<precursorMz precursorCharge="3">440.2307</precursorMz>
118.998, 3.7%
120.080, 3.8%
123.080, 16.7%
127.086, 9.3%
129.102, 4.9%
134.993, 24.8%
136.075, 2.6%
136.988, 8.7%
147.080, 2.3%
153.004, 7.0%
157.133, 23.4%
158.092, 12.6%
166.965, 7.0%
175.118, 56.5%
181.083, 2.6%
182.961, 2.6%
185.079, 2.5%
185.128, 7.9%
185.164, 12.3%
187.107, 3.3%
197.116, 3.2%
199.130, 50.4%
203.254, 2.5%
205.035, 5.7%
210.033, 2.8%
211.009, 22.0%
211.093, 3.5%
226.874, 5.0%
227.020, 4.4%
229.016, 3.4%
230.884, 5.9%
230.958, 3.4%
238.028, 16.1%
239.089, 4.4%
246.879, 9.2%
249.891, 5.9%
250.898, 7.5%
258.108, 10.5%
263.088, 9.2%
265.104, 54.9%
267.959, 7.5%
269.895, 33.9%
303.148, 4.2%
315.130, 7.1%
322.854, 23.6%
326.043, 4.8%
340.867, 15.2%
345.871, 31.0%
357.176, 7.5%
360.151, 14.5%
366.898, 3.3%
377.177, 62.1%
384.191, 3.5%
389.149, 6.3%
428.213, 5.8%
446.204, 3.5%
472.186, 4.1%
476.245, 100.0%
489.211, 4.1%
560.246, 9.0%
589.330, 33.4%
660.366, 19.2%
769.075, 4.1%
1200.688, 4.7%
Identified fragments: y1 (175.118), y3 (377.177), y4 (476.245), y5 (589.330), y6 (660.366), b2 (303.148), b4 (489.211), b5 (560.246), y1-NH3 (158.092), y3-NH3 (360.151), b4-NH3 (472.186), int(DAA) (258.108), int(DAAV) (357.176)
Sequences that fit:
1. MK(+43.01)DAAVAIVSDR 0.85
2. none of these 0.15
PTMs: carbamylation on K2; Precursor error: -0.6 ppm; Neutral mass: 1317.670 Da; Order taken from the database: M1-K2, D3-A4, S10-D11

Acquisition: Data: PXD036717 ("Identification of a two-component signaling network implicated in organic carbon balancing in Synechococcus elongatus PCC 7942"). This sample is of Synechococcus elongatus PCC 7942 = FACHB-805 origin. Recorded for this sample: strain: PCC 7942; material: cells; genotype: sucrose export strain (CscB-SPS); extract: streptavidin-enriched biotinylated proteins; comparison: ManS-APEX2 bait versus parent strain without fusion. Protein digestion was performed with trypsin. The instrument used was Q Exactive. Fragments with a clear isotope pattern were recalculated as singly charged ions.